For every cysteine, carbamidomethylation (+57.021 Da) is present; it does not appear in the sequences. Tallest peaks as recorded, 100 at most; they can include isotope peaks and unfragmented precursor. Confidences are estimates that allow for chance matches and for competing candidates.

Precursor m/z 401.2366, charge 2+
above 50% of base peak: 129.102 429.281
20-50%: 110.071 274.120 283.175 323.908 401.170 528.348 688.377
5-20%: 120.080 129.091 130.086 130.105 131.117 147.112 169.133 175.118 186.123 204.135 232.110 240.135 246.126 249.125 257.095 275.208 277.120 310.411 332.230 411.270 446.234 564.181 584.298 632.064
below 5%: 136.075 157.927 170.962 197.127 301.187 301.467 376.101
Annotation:
y1+ 147.112
y2+ 275.208
y3+ 332.230
y4+ 429.281
y5+ 528.348
y6+ 688.377
b2+ 274.120
y1-H2O+ 129.102
y1-NH3+ 130.086
y4-H2O+ 411.270
a2+ 246.126
internal PGK 283.175
y1-H2O+ iso1 130.105
Rank 1: ICVPGKK
Probability: 0.99
Chemical formula: C35H64N10O9S
Theoretical neutral mass: 800.4578 Da
Mass error: +1.0 ppm
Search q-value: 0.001
Residues the ladder does not order: none

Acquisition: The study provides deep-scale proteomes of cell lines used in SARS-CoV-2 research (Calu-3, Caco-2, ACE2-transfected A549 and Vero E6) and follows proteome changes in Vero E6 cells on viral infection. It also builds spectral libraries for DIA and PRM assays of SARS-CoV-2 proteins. Digest: trypsin. The spectra were recorded on Orbitrap Fusion Lumos.